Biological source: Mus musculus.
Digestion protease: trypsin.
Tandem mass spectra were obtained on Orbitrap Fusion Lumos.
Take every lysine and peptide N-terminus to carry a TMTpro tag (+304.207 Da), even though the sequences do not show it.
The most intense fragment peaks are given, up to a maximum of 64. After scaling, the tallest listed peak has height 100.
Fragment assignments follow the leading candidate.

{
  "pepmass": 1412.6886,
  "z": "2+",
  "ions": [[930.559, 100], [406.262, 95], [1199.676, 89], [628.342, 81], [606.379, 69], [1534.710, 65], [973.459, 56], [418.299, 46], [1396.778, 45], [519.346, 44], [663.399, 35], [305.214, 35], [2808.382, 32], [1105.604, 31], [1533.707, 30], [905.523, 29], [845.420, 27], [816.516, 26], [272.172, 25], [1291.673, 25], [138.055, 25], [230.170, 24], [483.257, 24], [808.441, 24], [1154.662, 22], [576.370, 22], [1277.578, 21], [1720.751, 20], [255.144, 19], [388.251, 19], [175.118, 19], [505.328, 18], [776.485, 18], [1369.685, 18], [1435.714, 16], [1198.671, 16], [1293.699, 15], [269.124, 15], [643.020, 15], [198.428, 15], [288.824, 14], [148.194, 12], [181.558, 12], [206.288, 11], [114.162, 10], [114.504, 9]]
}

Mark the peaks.
* 175.118 = y1 +R
* 272.172 = y2 +P
* 628.342 = y6
* 973.459 = y9 +ESE
* 1533.707 = y15
* 406.262 = b1 +T
* 519.346 = b2 +I
* 576.370 = b3 +G
* 663.399 = b4 +S
* 776.485 = b5 +L
* 905.523 = b6 +E
* 1105.604 = b8 +AE
* 1291.673 = b10 +AD
* 1435.714 = b12 +SG
* 255.144 = y2-17
* 305.214 = tag ion

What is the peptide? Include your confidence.
TIGSLEAEADSGLSTDESEPATSPR
Confidence: secure, 99%

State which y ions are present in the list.
y1, y2, y6, y9 and y15.

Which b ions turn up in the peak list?
b1, b2, b3, b4, b5, b6, b8, b10 and b12.